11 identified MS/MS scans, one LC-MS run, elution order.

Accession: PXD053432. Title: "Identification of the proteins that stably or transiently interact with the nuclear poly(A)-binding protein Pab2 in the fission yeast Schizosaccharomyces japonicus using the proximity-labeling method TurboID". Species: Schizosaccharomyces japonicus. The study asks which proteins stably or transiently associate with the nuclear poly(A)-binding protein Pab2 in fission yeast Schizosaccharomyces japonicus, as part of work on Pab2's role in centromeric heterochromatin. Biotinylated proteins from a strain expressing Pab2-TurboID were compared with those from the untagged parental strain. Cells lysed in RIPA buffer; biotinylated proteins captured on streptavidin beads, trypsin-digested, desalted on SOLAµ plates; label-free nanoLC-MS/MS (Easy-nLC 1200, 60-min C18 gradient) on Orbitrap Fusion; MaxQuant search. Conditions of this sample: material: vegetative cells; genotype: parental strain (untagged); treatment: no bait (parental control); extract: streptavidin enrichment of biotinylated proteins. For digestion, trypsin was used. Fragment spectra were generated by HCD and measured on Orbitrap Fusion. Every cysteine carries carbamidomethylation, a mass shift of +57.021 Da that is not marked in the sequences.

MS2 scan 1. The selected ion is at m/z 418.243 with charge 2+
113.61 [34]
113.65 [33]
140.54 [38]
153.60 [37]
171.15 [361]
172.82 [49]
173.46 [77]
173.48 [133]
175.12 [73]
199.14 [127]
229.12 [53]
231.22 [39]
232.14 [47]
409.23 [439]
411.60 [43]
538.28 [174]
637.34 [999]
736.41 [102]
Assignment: VVVEPHR [0.99]
Monoisotopic mass: 834.4712 Da; Share of listed intensity explained: 81%; Cleavages seen: 5 of 6; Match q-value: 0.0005; Residues whose order the peaks leave open: P5-H6
Assignments: 171.15 (a2), 175.12 (y1), 199.14 (b2), 229.12 (int VE), 409.23 (y3), 538.28 (y4), 637.34 (y5), 736.41 (y6)

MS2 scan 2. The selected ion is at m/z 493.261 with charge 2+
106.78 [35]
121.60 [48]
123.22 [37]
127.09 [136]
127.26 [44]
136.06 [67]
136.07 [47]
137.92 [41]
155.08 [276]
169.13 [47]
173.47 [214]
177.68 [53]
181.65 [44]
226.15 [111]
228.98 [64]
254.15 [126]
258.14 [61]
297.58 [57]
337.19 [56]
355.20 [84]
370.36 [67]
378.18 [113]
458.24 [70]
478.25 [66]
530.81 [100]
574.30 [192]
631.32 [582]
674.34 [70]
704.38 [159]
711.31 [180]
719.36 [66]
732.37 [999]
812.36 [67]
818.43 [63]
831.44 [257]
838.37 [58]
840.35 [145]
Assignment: GPVTGPVCAK [0.99]
Monoisotopic mass: 984.5063 Da; Share of listed intensity explained: 60%; Cleavages seen: 5 of 9; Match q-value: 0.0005; Residues whose order the peaks leave open: G1-P2, P6-V7, C8-K10
Assignments: 127.09 (a2), 155.08 (b2), 226.15 (a3), 254.15 (b3), 258.14 (int VTG), 355.20 (b4), 378.18 (y3), 574.30 (y5), 631.32 (y6), 732.37 (y7), 831.44 (y8)

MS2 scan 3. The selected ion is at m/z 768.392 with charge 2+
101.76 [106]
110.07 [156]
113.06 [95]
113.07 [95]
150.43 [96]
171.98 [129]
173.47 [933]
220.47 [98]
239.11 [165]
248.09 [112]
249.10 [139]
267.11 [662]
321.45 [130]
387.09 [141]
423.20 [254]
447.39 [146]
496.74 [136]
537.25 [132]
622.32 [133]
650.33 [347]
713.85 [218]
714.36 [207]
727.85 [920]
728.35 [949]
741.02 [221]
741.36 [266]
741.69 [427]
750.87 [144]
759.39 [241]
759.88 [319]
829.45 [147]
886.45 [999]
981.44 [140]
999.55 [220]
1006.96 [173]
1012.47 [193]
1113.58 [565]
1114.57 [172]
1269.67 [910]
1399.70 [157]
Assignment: HEGVNIGGCGPIGIR [0.90]
Monoisotopic mass: 1534.7674 Da; Share of listed intensity explained: 45%; Cleavages seen: 5 of 14; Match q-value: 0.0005; Residues whose order the peaks leave open: H1-E2, G3-V4, G7-G10, P11-R15
Assignments: 110.07 (immonium H), 239.11 (a2), 249.10 (b2-H2O), 267.11 (b2), 423.20 (b4), 537.25 (b5), 650.33 (b6), 759.39 (prec-H2O^2), 759.88 (prec-NH3^2), 886.45 (y9), 981.44 (b10), 999.55 (y10), 1113.58 (y11), 1269.67 (y13)

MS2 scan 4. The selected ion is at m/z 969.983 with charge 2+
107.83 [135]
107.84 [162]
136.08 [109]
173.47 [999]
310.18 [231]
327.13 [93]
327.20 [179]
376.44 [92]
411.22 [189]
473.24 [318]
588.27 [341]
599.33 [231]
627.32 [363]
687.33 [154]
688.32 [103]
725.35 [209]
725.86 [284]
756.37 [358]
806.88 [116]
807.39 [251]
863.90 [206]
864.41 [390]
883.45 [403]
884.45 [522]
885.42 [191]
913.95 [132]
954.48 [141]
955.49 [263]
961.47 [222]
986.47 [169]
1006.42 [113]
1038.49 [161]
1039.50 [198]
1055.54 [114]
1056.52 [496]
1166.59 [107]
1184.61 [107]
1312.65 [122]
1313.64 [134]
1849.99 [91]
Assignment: LVNYHEQTAPVVDYYK [0.99]
Monoisotopic mass: 1937.9523 Da; Share of listed intensity explained: 64%; Cleavages seen: 12 of 15; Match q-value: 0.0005; Residues whose order the peaks leave open: L1-V2, P10-V11, Y15-K16
Assignments: 136.08 (immonium Y), 310.18 (y2), 327.13 (int YY), 327.20 (b3), 411.22 (int PVVD), 473.24 (y3), 588.27 (y4), 599.33 (a5), 627.32 (b5), 687.33 (y5), 725.35 (y12^2), 725.86 (y12^2 M+1), 756.37 (b6), 806.88 (y13^2), 863.90 (y14^2), 864.41 (y14^2 M+1), 883.45 (y7), 954.48 (y8), 961.47 (prec-NH3^2), 1038.49 (b9-H2O), 1039.50 (b9-H2O M+1), 1055.54 (y9), 1056.52 (b9), 1166.59 (y10-NH3), 1312.65 (y11), 1313.64 (y11 M+1)

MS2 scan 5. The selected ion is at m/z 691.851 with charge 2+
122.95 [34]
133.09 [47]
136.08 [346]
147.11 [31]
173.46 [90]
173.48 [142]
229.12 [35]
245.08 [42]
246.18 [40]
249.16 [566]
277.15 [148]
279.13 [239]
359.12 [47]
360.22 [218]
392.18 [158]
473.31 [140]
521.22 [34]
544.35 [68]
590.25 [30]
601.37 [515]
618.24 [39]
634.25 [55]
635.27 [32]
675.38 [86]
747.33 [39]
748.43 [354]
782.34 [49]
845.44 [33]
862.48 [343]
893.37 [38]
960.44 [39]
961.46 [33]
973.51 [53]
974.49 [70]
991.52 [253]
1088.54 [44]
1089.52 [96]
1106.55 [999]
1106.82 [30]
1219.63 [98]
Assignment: YLDENFGAINVK [0.99]
Monoisotopic mass: 1381.6878 Da; Share of listed intensity explained: 85%; Cleavages seen: 11 of 11; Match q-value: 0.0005; Residues whose order the peaks leave open: none
Assignments: 136.08 (immonium Y), 147.11 (y1), 229.12 (int LD), 245.08 (int DE), 246.18 (y2), 249.16 (a2), 277.15 (b2), 359.12 (int DEN), 360.22 (y3), 392.18 (b3), 473.31 (y4), 521.22 (b4), 544.35 (y5), 601.37 (y6), 618.24 (b5-NH3), 635.27 (b5), 748.43 (y7), 782.34 (b6), 845.44 (y8-NH3), 862.48 (y8), 893.37 (b8-NH3), 973.51 (y9-H2O), 974.49 (y9-NH3), 991.52 (y9), 1088.54 (y10-H2O), 1089.52 (y10-NH3), 1106.55 (y10), 1219.63 (y11)

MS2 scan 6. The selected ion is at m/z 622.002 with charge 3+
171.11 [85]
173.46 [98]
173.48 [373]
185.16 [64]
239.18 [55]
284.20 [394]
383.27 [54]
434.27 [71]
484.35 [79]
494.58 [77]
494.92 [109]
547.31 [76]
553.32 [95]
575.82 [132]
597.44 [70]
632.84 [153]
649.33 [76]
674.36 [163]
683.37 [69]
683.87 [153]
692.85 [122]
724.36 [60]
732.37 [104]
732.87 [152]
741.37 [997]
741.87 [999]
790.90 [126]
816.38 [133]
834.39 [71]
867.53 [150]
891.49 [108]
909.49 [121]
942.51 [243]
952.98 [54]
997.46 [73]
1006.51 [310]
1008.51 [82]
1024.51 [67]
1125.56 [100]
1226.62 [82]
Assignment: GLLVPSATTDNELQHLR [0.99]
Monoisotopic mass: 1862.9850 Da; Share of listed intensity explained: 60%; Cleavages seen: 10 of 16; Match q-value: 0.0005; Residues whose order the peaks leave open: G1-L2, N11-L13, Q14-R17
Assignments: 171.11 (b2), 284.20 (b3), 383.27 (b4), 553.32 (y4), 649.33 (y11^2), 692.85 (y12^2), 732.37 (y13-H2O^2), 732.87 (y13-NH3^2), 741.37 (y13^2), 741.87 (y13^2 M+1), 790.90 (y14^2), 891.49 (y7-H2O), 909.49 (y7), 1006.51 (y8-H2O), 1024.51 (y8), 1125.56 (y9), 1226.62 (y10)

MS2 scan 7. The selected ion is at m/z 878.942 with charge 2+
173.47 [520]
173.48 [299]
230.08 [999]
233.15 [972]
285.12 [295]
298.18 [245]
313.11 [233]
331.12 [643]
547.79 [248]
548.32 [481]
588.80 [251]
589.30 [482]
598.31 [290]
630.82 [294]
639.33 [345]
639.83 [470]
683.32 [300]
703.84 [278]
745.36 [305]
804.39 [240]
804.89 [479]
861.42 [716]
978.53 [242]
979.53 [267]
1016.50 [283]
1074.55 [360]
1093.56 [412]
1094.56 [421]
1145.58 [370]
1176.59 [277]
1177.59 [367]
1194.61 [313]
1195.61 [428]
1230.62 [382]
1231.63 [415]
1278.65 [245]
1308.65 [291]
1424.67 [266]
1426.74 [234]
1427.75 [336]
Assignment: DNTPVTLHPVAYDTTI [0.99]
Monoisotopic mass: 1755.8679 Da; Share of listed intensity explained: 49%; Cleavages seen: 8 of 15; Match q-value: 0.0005; Residues whose order the peaks leave open: D1-N2, P4-V5, T6-L7, H8-V10, D13-T14, T15-I16
Assignments: 230.08 (b2), 233.15 (y2), 298.18 (int TPV), 313.11 (b3-H2O), 331.12 (b3), 548.32 (int PVTLH), 683.32 (y6), 804.39 (b15-H2O^2), 861.42 (y8-H2O), 1016.50 (y9), 1074.55 (b10), 1145.58 (b11), 1230.62 (y11), 1231.63 (y11 M+1), 1308.65 (b12), 1426.74 (y13), 1427.75 (y13 M+1)

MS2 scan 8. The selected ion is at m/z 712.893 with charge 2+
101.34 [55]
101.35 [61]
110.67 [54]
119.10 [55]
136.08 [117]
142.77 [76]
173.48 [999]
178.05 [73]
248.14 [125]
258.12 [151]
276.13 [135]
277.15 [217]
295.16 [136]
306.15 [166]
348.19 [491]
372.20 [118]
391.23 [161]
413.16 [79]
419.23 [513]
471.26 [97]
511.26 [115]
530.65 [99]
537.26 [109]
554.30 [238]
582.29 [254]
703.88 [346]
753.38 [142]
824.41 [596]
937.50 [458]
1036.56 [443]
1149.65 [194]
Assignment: QFIVIANDITYK [0.90]
Monoisotopic mass: 1423.7711 Da; Share of listed intensity explained: 43%; Cleavages seen: 5 of 11; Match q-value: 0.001; Residues whose order the peaks leave open: Q1-F2, N7-K12
Assignments: 136.08 (immonium Y), 248.14 (a2), 258.12 (b2-H2O), 276.13 (b2), 372.20 (b3-NH3), 471.26 (b4-NH3), 703.88 (prec-H2O^2), 753.38 (y6), 824.41 (y7), 937.50 (y8), 1036.56 (y9), 1149.65 (y10)

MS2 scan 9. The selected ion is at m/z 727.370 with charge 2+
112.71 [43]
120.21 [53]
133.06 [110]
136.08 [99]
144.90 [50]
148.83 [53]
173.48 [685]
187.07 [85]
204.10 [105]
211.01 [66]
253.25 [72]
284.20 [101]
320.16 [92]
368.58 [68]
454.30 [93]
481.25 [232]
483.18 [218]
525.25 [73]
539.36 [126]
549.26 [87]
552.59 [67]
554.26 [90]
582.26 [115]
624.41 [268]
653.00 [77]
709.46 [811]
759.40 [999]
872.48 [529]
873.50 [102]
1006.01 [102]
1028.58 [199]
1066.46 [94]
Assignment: DFYGVLPLNNSSK [0.90]
Monoisotopic mass: 1452.7249 Da; Share of listed intensity explained: 41%; Cleavages seen: 5 of 12; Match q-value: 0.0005; Residues whose order the peaks leave open: D1-Y3, P7-L8, N9-K13
Assignments: 136.08 (immonium Y), 320.16 (int YGV), 483.18 (b4), 549.26 (y5), 554.26 (a5), 582.26 (b5), 759.40 (y7), 872.48 (y8), 1028.58 (y10)

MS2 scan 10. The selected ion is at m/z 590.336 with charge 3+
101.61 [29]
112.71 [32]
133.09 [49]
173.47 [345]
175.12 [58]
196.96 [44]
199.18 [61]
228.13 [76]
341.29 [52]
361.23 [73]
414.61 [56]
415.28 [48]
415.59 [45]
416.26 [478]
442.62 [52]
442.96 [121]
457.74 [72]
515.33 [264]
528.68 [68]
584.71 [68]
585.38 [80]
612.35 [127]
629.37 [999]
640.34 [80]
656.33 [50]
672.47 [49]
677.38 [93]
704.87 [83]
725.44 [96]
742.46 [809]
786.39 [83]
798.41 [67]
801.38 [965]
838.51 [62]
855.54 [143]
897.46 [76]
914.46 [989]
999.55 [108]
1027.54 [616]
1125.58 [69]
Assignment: ERLESADLLLNVGALR [0.90]
Monoisotopic mass: 1767.9843 Da; Share of listed intensity explained: 77%; Cleavages seen: 7 of 15; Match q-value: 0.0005; Residues whose order the peaks leave open: E1-D7, G13-L15
Assignments: 175.12 (y1), 228.13 (int LN), 416.26 (y4), 457.74 (b8^2), 515.33 (y5), 612.35 (y6-NH3), 629.37 (y6), 677.38 (b12^2), 725.44 (y7-NH3), 742.46 (y7), 801.38 (b7), 838.51 (y8-NH3), 855.54 (y8), 914.46 (b8), 999.55 (a9), 1027.54 (b9)

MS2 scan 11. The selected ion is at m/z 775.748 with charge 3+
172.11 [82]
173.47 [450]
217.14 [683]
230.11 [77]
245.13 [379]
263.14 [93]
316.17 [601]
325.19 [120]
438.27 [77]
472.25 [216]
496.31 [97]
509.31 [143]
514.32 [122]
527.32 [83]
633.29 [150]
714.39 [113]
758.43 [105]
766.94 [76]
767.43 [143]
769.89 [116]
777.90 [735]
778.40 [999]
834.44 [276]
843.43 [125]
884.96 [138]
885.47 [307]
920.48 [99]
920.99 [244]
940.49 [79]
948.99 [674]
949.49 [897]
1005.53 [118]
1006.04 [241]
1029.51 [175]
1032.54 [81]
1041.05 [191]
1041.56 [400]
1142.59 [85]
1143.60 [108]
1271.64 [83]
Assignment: MIALGATLPSVELWENKPNNK [0.99]
Monoisotopic mass: 2324.2199 Da; Share of listed intensity explained: 72%; Cleavages seen: 13 of 20; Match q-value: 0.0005; Residues whose order the peaks leave open: M1-I2, P9-V11, N16-K17, P18-K21
Assignments: 217.14 (a2), 230.11 (int GAT), 245.13 (b2), 316.17 (b3), 472.25 (y4), 714.39 (y6), 777.90 (y13^2), 778.40 (y13^2 M+1), 834.44 (y14^2), 843.43 (y7), 884.96 (y15^2), 920.48 (y16^2), 940.49 (y17-NH3^2), 948.99 (y17^2), 949.49 (y17^2 M+1), 1029.51 (y8), 1032.54 (y19-NH3^2), 1041.05 (y19^2), 1041.56 (y19^2 M+1), 1142.59 (y9), 1143.60 (y9 M+1), 1271.64 (y10)